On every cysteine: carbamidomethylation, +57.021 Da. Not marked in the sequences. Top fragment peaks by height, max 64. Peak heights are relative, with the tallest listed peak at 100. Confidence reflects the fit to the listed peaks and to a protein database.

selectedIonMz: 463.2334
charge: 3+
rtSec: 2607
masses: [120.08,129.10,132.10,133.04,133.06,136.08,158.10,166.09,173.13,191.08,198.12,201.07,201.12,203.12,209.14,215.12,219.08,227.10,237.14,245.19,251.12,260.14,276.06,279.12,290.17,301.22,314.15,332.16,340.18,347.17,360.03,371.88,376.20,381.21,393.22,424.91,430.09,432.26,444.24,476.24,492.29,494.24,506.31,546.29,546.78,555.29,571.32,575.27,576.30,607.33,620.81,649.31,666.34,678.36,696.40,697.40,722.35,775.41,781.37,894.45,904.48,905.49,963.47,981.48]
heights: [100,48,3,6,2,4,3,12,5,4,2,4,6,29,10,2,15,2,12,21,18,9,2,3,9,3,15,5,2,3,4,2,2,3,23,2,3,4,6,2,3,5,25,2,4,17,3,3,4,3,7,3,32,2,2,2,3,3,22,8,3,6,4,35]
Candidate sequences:
#1 FMKSIDCIRAF: 0.99
Modified residues: only the fixed ones
Molecular formula: C62H98N16O16S2
Precursor mass error: -0.3 ppm
Explained intensity: 60%
Bond coverage: 9 of 10
Organism: Homo sapiens
Observed mass: 1386.678 Da
Order not fixed by the main ion series: R9-A10
Peak annotations:
  120.08 imm F
  981.48 y8
  666.34 y5
  506.31 y4
  393.22 y3
  781.37 y6
  251.12 a2
  555.29 y9^2+
  166.09 y1
  260.14 int MK
  894.45 y7
  620.81 y10^2+
  133.04 imm C(cam)
  201.12 int SI
  444.24 int KSID
  494.24 b4
  173.13 int SI-CO
  963.47 y8-H2O
  546.78 y9-NH3^2+
  722.35 b6
  607.33 b5
  279.12 b2
  347.17 int MKS
  649.31 y5-NH3
  476.24 b4-H2O
  376.20 y3-NH3
  546.29 y9-H2O^2+
  276.06 int DC

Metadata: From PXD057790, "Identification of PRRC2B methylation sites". This sample is of Homo sapiens origin. Conditions of this sample: strain: HEK 293T; extract: chymotrypsin digest. Proteins were subjected to digestion with chymotrypsin. Fragment spectra were generated by HCD and measured on Q Exactive.